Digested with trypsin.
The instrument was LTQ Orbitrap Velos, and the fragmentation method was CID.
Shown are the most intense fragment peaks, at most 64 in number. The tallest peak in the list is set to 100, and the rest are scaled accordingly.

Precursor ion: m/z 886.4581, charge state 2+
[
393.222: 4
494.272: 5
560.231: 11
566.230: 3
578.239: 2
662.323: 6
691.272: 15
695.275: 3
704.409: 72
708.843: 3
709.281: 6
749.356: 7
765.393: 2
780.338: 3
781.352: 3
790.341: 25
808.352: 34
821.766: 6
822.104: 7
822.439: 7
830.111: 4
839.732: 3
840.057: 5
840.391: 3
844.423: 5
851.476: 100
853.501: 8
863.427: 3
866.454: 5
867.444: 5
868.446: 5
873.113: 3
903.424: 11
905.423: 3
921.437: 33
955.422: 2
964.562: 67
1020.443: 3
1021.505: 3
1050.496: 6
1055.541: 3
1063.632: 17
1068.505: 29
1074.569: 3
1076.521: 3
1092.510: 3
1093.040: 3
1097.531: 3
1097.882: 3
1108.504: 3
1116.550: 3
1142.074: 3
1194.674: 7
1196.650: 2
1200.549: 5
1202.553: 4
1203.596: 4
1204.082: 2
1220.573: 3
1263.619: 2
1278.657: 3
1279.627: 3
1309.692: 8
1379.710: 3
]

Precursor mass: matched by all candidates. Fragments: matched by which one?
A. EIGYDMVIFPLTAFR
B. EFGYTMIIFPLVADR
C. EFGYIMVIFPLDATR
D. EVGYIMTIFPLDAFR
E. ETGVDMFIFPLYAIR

Answer: A, EIGYDMVIFPLTAFR.

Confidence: secure, 99%
Assignments: 393.222 (y3); 494.272 (y4); 560.231 (b5-H2O); 578.239 (b5); 691.272 (b6-H2O); 704.409 (y6); 709.281 (b6); 765.393 (y13 2+); 790.341 (b7-H2O); 808.352 (b7); 851.476 (y7); 903.424 (b8-H2O); 921.437 (b8); 964.562 (y8); 1050.496 (b9-H2O); 1063.632 (y9); 1068.505 (b9); 1194.674 (y10); 1278.657 (b11); 1309.692 (y11); 1379.710 (b12)